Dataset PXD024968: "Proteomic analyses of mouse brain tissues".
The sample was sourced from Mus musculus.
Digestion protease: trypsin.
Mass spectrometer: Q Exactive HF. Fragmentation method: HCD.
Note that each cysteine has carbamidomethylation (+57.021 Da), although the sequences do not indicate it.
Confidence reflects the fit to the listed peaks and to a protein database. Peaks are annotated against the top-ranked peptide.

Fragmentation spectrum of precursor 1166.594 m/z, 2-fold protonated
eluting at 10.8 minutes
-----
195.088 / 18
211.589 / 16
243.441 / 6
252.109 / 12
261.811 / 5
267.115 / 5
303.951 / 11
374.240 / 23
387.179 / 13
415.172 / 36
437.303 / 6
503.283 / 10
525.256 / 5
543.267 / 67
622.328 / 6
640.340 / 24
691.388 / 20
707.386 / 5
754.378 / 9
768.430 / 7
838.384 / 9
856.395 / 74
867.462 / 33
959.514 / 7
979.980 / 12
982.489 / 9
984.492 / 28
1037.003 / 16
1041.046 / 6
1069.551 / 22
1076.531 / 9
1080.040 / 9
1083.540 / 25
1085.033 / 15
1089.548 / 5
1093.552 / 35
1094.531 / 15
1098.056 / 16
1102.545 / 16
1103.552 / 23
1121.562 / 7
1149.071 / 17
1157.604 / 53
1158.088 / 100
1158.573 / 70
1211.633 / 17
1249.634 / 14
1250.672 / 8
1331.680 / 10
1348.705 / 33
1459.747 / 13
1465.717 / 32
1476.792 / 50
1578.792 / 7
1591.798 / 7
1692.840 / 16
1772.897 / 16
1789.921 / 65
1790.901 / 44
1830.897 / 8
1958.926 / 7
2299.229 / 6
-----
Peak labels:
  195.088 b2
  252.109 b3
  374.240 y3
  387.179 a4
  415.172 b4
  503.283 y4
  525.256 b5-H2O
  543.267 b5
  622.328 y5-H2O
  640.340 y5
  707.386 PTDKHK internal
  754.378 y6
  838.384 b8-H2O
  856.395 b8
  867.462 y7
  959.514 y16^2
  979.980 b17^2
  982.489 y8
  984.492 b9
  1037.003 b18^2
  1041.046 y17^2
  1069.551 y18^2
  1083.540 y9
  1085.033 b19-NH3^2
  1089.548 y19-NH3^2
  1093.552 b19^2
  1098.056 y19^2
  1103.552 b10-H2O
  1121.562 b10
  1157.604 prec-H2O^2
  1158.088 prec-NH3^2
  1211.633 y10
  1249.634 b11
  1331.680 y11-NH3
  1348.705 y11
  1459.747 y12-NH3
  1465.717 b13
  1476.792 y12
  1578.792 b14
  1591.798 y13
  1692.840 b15
  1772.897 y15-NH3
  1789.921 y15
  1958.926 b17
Sequence: HGGYKPTDKHKTDLNHENLK [99%]
Modified residues: none
Elemental formula: C101H158N32O32
Monoisotopic mass: 2331.1720 Da
Bond coverage: 18 of 19
Protein: Creatine kinase M-type (Ckm, P07310)
Protein's organism: Mus musculus
Neutral mass: 2331.173 Da